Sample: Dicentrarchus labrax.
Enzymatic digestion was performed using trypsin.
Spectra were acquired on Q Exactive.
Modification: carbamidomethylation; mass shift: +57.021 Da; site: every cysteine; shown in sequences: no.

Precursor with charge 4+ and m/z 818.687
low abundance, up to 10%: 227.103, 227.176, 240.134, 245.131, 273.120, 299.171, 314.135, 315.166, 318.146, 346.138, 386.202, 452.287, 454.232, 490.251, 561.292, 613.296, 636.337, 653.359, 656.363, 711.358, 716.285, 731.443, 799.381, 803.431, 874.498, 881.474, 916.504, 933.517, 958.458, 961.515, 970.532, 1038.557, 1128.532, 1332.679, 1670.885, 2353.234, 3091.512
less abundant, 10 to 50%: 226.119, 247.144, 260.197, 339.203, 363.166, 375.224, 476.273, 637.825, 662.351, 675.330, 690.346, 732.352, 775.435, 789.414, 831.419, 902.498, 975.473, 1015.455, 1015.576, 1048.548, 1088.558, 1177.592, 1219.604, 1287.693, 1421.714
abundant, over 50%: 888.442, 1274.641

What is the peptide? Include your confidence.
VFADKEVILSGGAINSPQLLMLSGVGNADDLK
ID confidence: 99%

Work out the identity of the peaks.
y9 at 888.442; y10 at 975.473; y7 at 732.352; b8 at 902.498; y2 at 260.197; internal PQ at 226.119; a6 at 662.351; y21-NH3++ at 1048.548; y11 at 1088.558; b7 at 789.414; y12 at 1219.604; internal PQL at 339.203; y8 at 831.419; b9 at 1015.576; b13 at 1287.693; b2 at 247.144; b6 at 690.346; y3 at 375.224; y6 at 675.330; y13 at 1332.679; b19-H2O++ at 961.515; y4 at 490.251; internal LM at 245.131; internal ADK at 315.166; y16 at 1670.885; b19++ at 970.532; a8 at 874.498; internal PQLL at 452.287; internal IL at 227.176; b7-H2O++ at 386.202; internal AIN at 299.171; internal SGGA at 273.120

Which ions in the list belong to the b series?
b2, b6, b7, b8, b9, b13 and b19.

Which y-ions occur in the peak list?
y2, y3, y4, y6, y7, y8, y9, y10, y11, y12, y13 and y16.